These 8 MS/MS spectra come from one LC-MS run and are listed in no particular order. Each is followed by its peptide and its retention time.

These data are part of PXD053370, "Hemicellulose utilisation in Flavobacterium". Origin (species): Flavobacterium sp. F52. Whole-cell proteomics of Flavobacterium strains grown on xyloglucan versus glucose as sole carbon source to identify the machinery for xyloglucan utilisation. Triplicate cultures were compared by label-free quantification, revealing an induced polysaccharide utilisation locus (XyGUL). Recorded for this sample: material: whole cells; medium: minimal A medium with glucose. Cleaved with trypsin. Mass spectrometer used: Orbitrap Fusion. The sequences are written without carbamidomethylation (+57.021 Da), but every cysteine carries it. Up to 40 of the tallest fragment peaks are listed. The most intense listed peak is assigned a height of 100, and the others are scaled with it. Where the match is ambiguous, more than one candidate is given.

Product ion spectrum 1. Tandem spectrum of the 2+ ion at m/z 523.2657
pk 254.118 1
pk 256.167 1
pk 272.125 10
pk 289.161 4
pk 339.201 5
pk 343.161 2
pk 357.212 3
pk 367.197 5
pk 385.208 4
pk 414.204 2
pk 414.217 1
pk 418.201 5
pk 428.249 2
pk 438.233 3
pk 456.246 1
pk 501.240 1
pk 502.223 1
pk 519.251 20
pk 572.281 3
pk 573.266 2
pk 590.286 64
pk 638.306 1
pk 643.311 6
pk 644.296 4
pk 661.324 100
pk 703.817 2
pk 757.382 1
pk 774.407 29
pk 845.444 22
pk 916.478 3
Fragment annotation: 289.161 = y2 +NR, 418.201 = y3 +E, 519.251 = y4 +T, 590.286 = y5 +A, 661.324 = y6 +A, 774.407 = y7 +L, 845.444 = y8 +A, 916.478 = y9 +A, 272.125 = b3 +EAA, 385.208 = b4 +L, 456.246 = b5 +A, 501.240 = y4-H2O, 502.223 = y4-NH3, 572.281 = y5-H2O, 573.266 = y5-NH3, 643.311 = y6-H2O, 644.296 = y6-NH3, 414.217 = y8-H2O++, 367.197 = b4-H2O, 438.233 = b5-H2O, 357.212 = a4, 428.249 = a5, 256.167 = int AAL
Proposed peptides:
1. EAALAATENR (very high)
Retention time: 13.8 min

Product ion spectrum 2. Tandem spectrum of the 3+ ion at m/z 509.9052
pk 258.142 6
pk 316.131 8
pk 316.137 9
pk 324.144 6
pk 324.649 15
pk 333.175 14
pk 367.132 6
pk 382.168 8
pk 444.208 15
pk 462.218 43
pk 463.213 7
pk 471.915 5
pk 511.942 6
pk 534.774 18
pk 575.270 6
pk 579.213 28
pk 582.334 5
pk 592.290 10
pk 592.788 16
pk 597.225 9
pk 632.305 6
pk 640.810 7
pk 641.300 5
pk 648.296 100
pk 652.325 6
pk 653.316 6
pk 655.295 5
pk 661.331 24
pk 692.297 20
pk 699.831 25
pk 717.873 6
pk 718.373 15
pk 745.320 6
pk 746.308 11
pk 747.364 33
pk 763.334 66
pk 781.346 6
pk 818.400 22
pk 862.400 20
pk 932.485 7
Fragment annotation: 333.175 = y3 +GEK, 462.218 = y4 +E, 648.296 = y5 +W, 324.649 = y5++, 747.364 = y6 +V, 818.400 = y7 +A, 534.774 = y9++ +HI, 592.290 = y10++ +D, 699.831 = y12++ +TN, 597.225 = b5, 781.346 = b7 +IA, 258.142 = y2-H2O, 444.208 = y4-H2O, 316.137 = y5-NH3++, 579.213 = b5-H2O, 692.297 = b6-H2O, 763.334 = b7-H2O, 382.168 = b7-H2O++, 862.400 = b8-H2O, 367.132 = int NDH
Proposed peptides:
1. ETNDHIAVWEGEK (very high)
Retention time: 23.3 min

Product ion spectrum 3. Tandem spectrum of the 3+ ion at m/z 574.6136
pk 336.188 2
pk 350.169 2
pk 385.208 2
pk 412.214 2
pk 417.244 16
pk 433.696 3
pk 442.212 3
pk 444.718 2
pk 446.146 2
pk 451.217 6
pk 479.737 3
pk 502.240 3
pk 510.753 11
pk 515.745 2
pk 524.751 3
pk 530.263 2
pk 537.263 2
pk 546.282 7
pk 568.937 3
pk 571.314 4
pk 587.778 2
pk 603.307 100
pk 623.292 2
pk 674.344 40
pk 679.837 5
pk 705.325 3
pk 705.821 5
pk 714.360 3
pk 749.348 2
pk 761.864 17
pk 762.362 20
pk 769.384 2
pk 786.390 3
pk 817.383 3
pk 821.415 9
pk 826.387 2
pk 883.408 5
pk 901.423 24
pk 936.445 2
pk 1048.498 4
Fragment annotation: 417.244 = y3 +IER, 546.282 = y4 +E, 603.307 = y5 +G, 674.344 = y6 +A, 821.415 = y7 +F, 936.445 = y8 +D, 571.314 = b5, 786.390 = b7 +QS, 901.423 = b8 +D, 451.217 = b8++, 1048.498 = b9 +F, 524.751 = b9++, 769.384 = b7-NH3, 883.408 = b8-H2O, 442.212 = b8-H2O++, 515.745 = b9-H2O++, 568.937 = precursor-NH3+++
Proposed peptides:
1. VKDIDQSDFAGEIER (very high)
Retention time: 26.2 min

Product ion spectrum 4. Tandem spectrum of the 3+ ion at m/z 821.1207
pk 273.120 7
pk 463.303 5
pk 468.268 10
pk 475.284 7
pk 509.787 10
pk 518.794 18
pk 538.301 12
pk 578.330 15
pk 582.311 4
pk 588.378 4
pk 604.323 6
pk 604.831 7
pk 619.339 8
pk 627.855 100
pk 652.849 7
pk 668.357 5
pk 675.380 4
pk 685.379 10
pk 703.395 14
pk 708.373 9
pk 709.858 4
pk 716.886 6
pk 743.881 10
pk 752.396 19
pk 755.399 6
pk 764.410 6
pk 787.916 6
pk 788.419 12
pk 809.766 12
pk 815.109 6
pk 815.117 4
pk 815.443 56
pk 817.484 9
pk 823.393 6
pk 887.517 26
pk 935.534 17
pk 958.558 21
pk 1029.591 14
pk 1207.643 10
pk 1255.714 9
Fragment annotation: 475.284 = y4, 588.378 = y5 +I, 703.395 = y6 +D, 887.517 = y8 +AI, 958.558 = y9 +A, 1029.591 = y10 +A, 627.855 = y12++ +PQ, 463.303 = b4, 578.330 = b5 +D, 675.380 = b6 +P, 935.534 = b8 +FI, 468.268 = b8++, 518.794 = b9++ +T, 1207.643 = b11 +GN, 604.323 = b11++, 652.849 = b12++ +P, 716.886 = b13++ +Q, 752.396 = b14++ +A, 787.916 = b15++ +A, 685.379 = y6-H2O, 619.339 = y12-NH3++, 755.399 = y15-NH3++, 509.787 = b9-H2O++, 538.301 = b10-H2O++, 708.373 = b13-NH3++, 743.881 = b14-NH3++, 815.117 = precursor-H2O+++, 815.443 = precursor-NH3+++, 273.120 = int TGN
Proposed peptides:
1. HIIVDPFITGNPQAAAIDINTLK (very high)
Retention time: 41.3 min

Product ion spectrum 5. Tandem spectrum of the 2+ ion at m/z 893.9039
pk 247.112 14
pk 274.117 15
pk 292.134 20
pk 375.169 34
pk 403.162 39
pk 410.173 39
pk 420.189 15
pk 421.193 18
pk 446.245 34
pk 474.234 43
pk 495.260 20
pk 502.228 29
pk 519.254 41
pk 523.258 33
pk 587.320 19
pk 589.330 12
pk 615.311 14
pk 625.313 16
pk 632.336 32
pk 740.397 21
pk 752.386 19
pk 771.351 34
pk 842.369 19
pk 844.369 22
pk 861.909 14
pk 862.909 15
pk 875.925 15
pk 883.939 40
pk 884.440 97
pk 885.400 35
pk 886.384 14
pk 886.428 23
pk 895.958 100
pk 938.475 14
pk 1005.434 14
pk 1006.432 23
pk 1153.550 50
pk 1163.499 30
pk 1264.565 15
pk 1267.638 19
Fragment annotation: 842.369 = y7, 1005.434 = y8 +Y, 1163.499 = y10 +GT, 844.369 = y14++, 247.112 = b2 +VM[Oxidation], 410.173 = b3 +Y, 523.258 = b4 +L, 495.260 = a4, 861.909 = precursor-CH4SO++
Proposed peptides:
1. VM[Oxidation]YLTGTYGNM[Oxidation]VDYK (very high)
Retention time: 28.5 min

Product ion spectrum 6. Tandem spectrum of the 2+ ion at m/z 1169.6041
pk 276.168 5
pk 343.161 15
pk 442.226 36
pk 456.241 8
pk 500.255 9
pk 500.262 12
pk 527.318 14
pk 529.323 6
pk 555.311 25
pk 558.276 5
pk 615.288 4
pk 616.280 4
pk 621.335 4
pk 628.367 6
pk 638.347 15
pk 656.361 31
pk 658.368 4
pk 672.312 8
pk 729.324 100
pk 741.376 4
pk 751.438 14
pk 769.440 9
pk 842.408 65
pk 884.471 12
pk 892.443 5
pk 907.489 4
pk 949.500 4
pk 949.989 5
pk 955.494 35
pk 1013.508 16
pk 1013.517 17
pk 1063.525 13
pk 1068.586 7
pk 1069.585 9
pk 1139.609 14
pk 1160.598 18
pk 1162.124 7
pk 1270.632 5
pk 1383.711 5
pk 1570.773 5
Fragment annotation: 276.168 = y2 +TR, 500.255 = y4 +SH, 615.288 = y5 +D, 672.312 = y6 +G, 729.324 = y7 +G, 842.408 = y8 +I, 955.494 = y9 +I, 1068.586 = y10 +I, 1139.609 = y11 +A, 892.443 = y16++, 1063.525 = y19++ +NDI, 442.226 = b4, 555.311 = b5 +I, 656.361 = b6 +T, 769.440 = b7 +I, 884.471 = b8 +D, 1013.517 = b9 +E, 1270.632 = b11 +WA, 1383.711 = b12 +I, 638.347 = b6-H2O, 751.438 = b7-H2O, 527.318 = a5, 628.367 = a6, 1160.598 = precursor-H2O++, 343.161 = int LND, 456.241 = int LNDI, 1069.585 = y10 isotope
Proposed peptides:
1. VLNDITIDEWAIIIGGDSHTR (very high)
Retention time: 43.8 min

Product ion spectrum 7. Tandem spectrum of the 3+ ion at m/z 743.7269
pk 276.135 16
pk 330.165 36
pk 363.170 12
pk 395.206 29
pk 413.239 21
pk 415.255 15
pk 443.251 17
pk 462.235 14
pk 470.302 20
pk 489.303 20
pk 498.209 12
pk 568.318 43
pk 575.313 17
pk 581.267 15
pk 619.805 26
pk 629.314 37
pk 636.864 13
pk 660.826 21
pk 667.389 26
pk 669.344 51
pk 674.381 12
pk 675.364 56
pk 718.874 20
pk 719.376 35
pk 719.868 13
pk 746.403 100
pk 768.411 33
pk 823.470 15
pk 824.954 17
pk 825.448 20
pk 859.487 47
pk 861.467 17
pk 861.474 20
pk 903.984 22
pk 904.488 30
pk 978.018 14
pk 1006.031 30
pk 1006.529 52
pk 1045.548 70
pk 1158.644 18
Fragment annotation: 568.318 = y6, 667.389 = y7 +V, 823.470 = y9 +GV, 619.805 = y13++, 669.344 = y14++ +V, 718.874 = y15++ +V, 768.411 = y16++ +V, 824.954 = y17++ +I, 903.984 = y19++ +SA, 1006.031 = y21++ +GF, 276.135 = b3 +AFG, 581.267 = b6 +FSA, 660.826 = y14-NH3++, 719.376 = y15++ isotope, 904.488 = y19++ isotope, 1006.529 = y21++ isotope
Proposed peptides:
1. AFGFSAIVVVGDENGVVGHGLGK (very high)
Likely co-fragmented peptide: SELIDAIAADAGITK, charge 2, m/z 744.40; its peaks: 330.165 = b3, 443.251 = b4, 489.303 = y5, 629.314 = b6, 675.364 = y7, 746.403 = y8, 859.487 = y9, 1045.548 = y11
Retention time: 49.9 min

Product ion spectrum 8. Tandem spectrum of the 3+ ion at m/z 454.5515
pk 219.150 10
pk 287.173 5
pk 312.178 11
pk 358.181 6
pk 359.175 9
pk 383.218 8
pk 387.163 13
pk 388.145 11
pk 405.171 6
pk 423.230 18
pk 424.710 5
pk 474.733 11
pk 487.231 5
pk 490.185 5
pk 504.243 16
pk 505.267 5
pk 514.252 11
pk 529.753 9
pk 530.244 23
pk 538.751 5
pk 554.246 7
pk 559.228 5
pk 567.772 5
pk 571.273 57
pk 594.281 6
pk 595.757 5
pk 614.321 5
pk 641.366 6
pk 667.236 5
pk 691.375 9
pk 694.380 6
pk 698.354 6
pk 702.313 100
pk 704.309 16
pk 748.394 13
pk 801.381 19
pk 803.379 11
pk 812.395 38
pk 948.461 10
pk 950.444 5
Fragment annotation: 312.178 = y2 +HR, 383.218 = y3 +A, 514.252 = y4 +M, 571.273 = y5 +G, 702.313 = y6 +M, 801.381 = y7 +V, 948.461 = y8 +F, 474.733 = y8++, 538.751 = y9++ +Q, 594.281 = b11++, 554.246 = y5-NH3, 530.244 = y9-NH3++, 504.243 = int VEQF
Proposed peptides:
1. GVEQFVMGMAHR (very high)
Retention time: 36.5 min